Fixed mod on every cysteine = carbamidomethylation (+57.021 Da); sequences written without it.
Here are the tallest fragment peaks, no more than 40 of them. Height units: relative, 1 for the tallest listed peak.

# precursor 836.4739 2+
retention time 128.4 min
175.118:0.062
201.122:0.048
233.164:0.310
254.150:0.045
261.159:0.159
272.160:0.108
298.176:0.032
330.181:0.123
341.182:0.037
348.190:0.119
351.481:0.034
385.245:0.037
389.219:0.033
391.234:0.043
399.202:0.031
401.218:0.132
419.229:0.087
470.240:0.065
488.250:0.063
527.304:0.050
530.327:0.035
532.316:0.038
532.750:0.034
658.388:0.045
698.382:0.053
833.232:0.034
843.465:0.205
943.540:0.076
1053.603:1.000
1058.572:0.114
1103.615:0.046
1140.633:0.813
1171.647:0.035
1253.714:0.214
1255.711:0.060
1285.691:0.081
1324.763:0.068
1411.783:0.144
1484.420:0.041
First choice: FLSALSPLGQQLLER
Reliability: very strong
PTMs: none; Chemical formula: C76H126N20O22; Precursor mass error: -1.4 ppm; Intensity explained: 85%; Bond coverage: 10 of 14; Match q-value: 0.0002; Protein match: Monocarboxylate transporter 3 (SLC16A8, O95907); Position in protein: 156-170; Species: Homo sapiens; Termini: one end was not made by the enzyme; Residues the ladder does not order: F1-L2, P7-L8, G9-Q10, L13-E14
Annotated peaks:
1053.603  y(9)
1140.633  y(10)
233.164  a(2)
1253.714  y(11)
843.465  y(7)
261.159  b(2)
1411.783  y(13)
401.218  b(4)-H2O
330.181  b(3)-H2O
348.190  b(3)
272.160  internal LSA
419.229  b(4)
1324.763  y(12)
175.118  y(1)
1255.711  b(12)
698.382  b(7)-H2O
527.304  y(9)++
201.122  internal LS
658.388  y(5)
254.150  internal LSA-H2O
391.234  a(4)
532.316  b(5)
385.245  internal LSAL
530.327  y(4)
298.176  internal LSP

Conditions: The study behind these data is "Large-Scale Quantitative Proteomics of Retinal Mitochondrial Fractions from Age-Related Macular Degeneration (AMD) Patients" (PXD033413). Sampled organism(s): Homo sapiens. The sample: material: retinal pigment epithelium, organelle-enriched fraction; clinical group: no AMD (Minnesota Grading System stage 1). The enzyme used for digestion was trypsin. MS/MS acquired on Orbitrap Fusion Lumos.